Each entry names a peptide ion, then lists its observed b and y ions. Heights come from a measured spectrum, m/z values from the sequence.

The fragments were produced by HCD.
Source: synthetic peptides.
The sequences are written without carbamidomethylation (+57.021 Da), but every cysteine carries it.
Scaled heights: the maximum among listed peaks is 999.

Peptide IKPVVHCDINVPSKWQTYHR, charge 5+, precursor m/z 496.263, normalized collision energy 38
[175.119:579] "y1" / [242.186:258] "b2" / [312.178:245] "y2" / [401.540:155] "y9(3+)" / [445.717:105] "y6(2+)" / [475.241:450] "y3" / [475.250:450] "b8(2+)" / [509.764:273] "y7(2+)"
[510.272:197] "y12(3+)" / [531.792:65] "b9(2+)" / [553.281:327] "y8(2+)" / [576.289:535] "y4" / [588.813:47] "b10(2+)" / [601.807:814] "y9(2+)" / [651.341:73] "y10(2+)" / [686.874:31] "b12(2+)"
[704.347:610] "y5" / [890.427:999] "y6" / [902.433:35] "y14(2+)" / [949.492:44] "b8" / [1018.522:133] "y7" / [1105.554:204] "y8" / [1202.607:108] "y9"

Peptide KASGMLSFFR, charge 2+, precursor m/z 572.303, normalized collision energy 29
[175.119:65] "y1" / [200.139:144] "b2" / [287.171:28] "b3" / [322.187:12] "y2" / [344.193:6] "b4" / [469.256:31] "y3" / [475.233:31] "b5" / [556.288:150] "y4"
[588.317:33] "b6" / [669.372:183] "y5" / [675.349:11] "b7" / [800.412:65] "y6" / [822.418:12] "b8" / [857.434:228] "y7" / [944.466:999] "y8" / [969.486:11] "b9"
[1015.503:826] "y9"

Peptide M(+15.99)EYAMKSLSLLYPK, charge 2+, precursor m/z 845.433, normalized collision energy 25
[147.113:59] "y1" / [244.166:999] "y2" / [277.085:113] "b2" / [407.229:237] "y3" / [440.149:191] "b3" / [511.186:169] "b4" / [520.313:47] "y4" / [585.780:43] "b10(2+)"
[625.862:28] "y11(2+)" / [633.397:18] "y5" / [642.226:71] "b5" / [642.322:60] "b11(2+)" / [707.394:215] "y12(2+)" / [720.429:48] "y6" / [723.854:21] "b12(2+)" / [770.321:33] "b6"
[771.915:17] "y13(2+)" / [833.513:70] "y7" / [920.545:215] "y8" / [970.437:20] "b8" / [1048.640:160] "y9" / [1057.469:27] "b9" / [1170.553:57] "b10" / [1179.681:118] "y10"
[1250.718:102] "y11" / [1283.637:137] "b11" / [1413.781:62] "y12" / [1446.701:284] "b12"

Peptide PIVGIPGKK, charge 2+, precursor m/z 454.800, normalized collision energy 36
[147.113:44] "y1" / [211.144:282] "b2" / [275.208:66] "y2" / [300.197:4] "y6(2+)" / [310.213:26] "b3" / [332.229:53] "y3" / [349.732:1] "y7(2+)" / [367.234:76] "b4"
[429.282:999] "y4" / [480.318:11] "b5" / [542.366:33] "y5" / [599.388:116] "y6" / [698.456:271] "y7" / [811.540:60] "y8"

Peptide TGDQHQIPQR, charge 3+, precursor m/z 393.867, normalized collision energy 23
[159.076:84] "b2" / [175.119:53] "y1" / [200.619:111] "y3(2+)" / [274.103:50] "b3" / [303.178:34] "y2" / [334.143:140] "b6(2+)" / [389.720:90] "y6(2+)" / [390.685:83] "b7(2+)"
[400.230:733] "y3" / [453.749:103] "y7(2+)" / [511.262:338] "y8(2+)" / [513.314:123] "y4" / [539.221:35] "b5" / [539.773:999] "y9(2+)" / [641.373:64] "y5" / [667.279:107] "b6"

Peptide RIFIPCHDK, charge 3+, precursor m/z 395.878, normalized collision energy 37
[147.113:61] "y1" / [200.103:6] "y3(2+)" / [262.140:147] "y2" / [270.192:542] "b2" / [328.645:50] "y5(2+)" / [399.199:360] "y3" / [417.261:999] "b3" / [530.345:155] "b4"
[559.229:221] "y4" / [656.282:194] "y5" / [787.428:13] "b6"

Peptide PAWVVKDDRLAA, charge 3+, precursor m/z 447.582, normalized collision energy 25
[161.092:27] "y2" / [169.097:269] "b2" / [355.176:198] "b3" / [394.717:183] "y7(2+)" / [398.721:59] "b7(2+)" / [430.277:47] "y4" / [444.251:160] "y8(2+)" / [454.245:375] "b4"
[493.785:207] "y9(2+)" / [534.285:20] "b9(2+)" / [545.304:142] "y5" / [553.313:86] "b5" / [586.825:942] "y10(2+)" / [590.827:21] "b10(2+)" / [622.343:999] "y11(2+)" / [626.346:52] "b11(2+)"
[660.331:469] "y6" / [681.408:5] "b6" / [788.426:190] "y7" / [887.495:126] "y8" / [986.563:33] "y9"

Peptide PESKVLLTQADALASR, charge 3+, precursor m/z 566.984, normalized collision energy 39
[175.119:999] "y1" / [227.103:463] "b2" / [262.151:136] "y2" / [314.135:143] "b3" / [333.188:339] "y3" / [442.230:164] "b4" / [446.272:336] "y4" / [517.309:832] "y5"
[523.285:134] "y10(2+)" / [541.298:146] "b5" / [632.336:564] "y6" / [654.382:149] "b6" / [703.373:644] "y7" / [831.432:236] "y8" / [932.480:236] "y9" / [1045.564:81] "y10"

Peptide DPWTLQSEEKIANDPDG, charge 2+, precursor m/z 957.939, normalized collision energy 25
[191.066:21] "y2" / [213.087:211] "b2" / [288.119:999] "y3" / [399.166:222] "b3" / [403.146:234] "y4" / [500.214:280] "b4" / [517.189:82] "y5" / [588.226:108] "y6"
[613.298:143] "b5" / [664.330:16] "b11(2+)" / [699.849:35] "b12(2+)" / [701.310:65] "y7" / [708.336:13] "y13(2+)" / [741.357:201] "b6" / [756.870:28] "b13(2+)" / [814.384:93] "b14(2+)"
[828.389:71] "b7" / [829.405:133] "y8" / [851.900:145] "y15(2+)" / [900.426:41] "y16(2+)" / [958.448:547] "y9" / [1086.474:78] "b9" / [1087.490:117] "y10" / [1174.522:279] "y11"
[1214.569:35] "b10" / [1302.581:160] "y12" / [1327.653:153] "b11" / [1398.690:136] "b12" / [1415.665:229] "y13" / [1512.733:115] "b13" / [1516.713:130] "y14" / [1627.760:214] "b14"
[1702.792:36] "y15"

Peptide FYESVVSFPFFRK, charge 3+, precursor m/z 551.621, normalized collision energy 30
[147.113:65] "y1" / [311.139:277] "b2" / [347.705:407] "y5(2+)" / [421.240:85] "y6(2+)" / [440.182:65] "b3" / [450.282:73] "y3" / [464.756:81] "y7(2+)" / [514.290:165] "y8(2+)"
[527.214:45] "b4" / [563.824:43] "y9(2+)" / [597.351:208] "y4" / [607.340:243] "y10(2+)" / [671.861:351] "y11(2+)" / [694.404:999] "y5" / [753.393:143] "y12(2+)" / [841.472:253] "y6"
[928.504:594] "y7" / [1027.572:266] "y8" / [1213.673:53] "y10"

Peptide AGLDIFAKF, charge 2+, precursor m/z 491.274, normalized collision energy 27
[129.066:150] "b2" / [166.086:213] "y1" / [242.150:182] "b3" / [294.181:417] "y2" / [313.189:16] "y5(2+)" / [357.177:440] "b4" / [365.218:262] "y3" / [370.703:5] "y6(2+)"
[408.734:9] "b8(2+)" / [427.245:108] "y7(2+)" / [455.755:14] "y8(2+)" / [470.261:97] "b5" / [512.287:626] "y4" / [617.329:87] "b6" / [625.371:455] "y5" / [688.366:72] "b7"
[740.398:999] "y6" / [816.461:29] "b8" / [853.482:187] "y7" / [910.503:361] "y8"

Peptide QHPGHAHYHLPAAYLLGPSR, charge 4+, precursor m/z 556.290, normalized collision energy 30
[175.119:67] "y1" / [180.106:61] "y3(2+)" / [208.616:11] "y4(2+)" / [262.151:28] "y2" / [265.158:38] "y5(2+)" / [266.125:90] "b2" / [359.204:257] "y3" / [416.225:999] "y4"
[420.199:11] "b4" / [449.555:11] "b12(3+)" / [473.234:44] "b13(3+)" / [529.309:744] "y5" / [533.242:59] "b9(2+)" / [557.258:11] "b5" / [589.784:114] "b10(2+)" / [642.393:160] "y6"
[673.829:62] "b12(2+)" / [709.347:372] "b13(2+)" / [790.879:311] "b14(2+)" / [805.457:52] "y7" / [847.421:88] "b15(2+)" / [876.494:15] "y8" / [1178.560:56] "b10"

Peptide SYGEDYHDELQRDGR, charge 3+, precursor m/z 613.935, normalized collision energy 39
[175.119:230] "y1" / [232.140:999] "y2" / [251.103:266] "b2" / [308.124:92] "b3" / [347.167:131] "y3" / [372.709:76] "y6(2+)" / [437.167:35] "b4" / [437.230:252] "y7(2+)"
[494.744:152] "y8(2+)" / [563.273:265] "y9(2+)" / [644.805:486] "y10(2+)" / [702.319:193] "y11(2+)" / [744.411:35] "y6" / [766.840:67] "y12(2+)" / [795.351:485] "y13(2+)" / [873.454:58] "y7"

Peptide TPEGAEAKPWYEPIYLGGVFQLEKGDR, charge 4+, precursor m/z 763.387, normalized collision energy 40
[159.092:289] "y4(3+)" / [175.119:834] "y1" / [199.108:857] "b2" / [290.146:80] "y2" / [347.167:408] "y3" / [359.198:74] "y6(2+)" / [385.172:133] "b4" / [423.227:50] "y7(2+)"
[456.209:85] "b5" / [475.262:583] "y4" / [496.762:252] "y8(2+)" / [546.296:112] "y9(2+)" / [574.807:174] "y10(2+)" / [603.317:566] "y11(2+)" / [604.305:552] "y5" / [659.859:225] "y12(2+)"
[717.389:580] "y6" / [741.391:343] "y13(2+)" / [797.933:73] "y14(2+)" / [845.448:431] "y7" / [846.459:467] "y15(2+)" / [959.476:59] "b26(3+)" / [992.512:693] "y17(2+)" / [992.516:693] "y8"
[1091.584:102] "y9" / [1148.606:234] "y10" / [1205.627:999] "y11" / [1318.711:372] "y12" / [1481.775:289] "y13" / [1594.859:49] "y14" / [1691.911:109] "y15"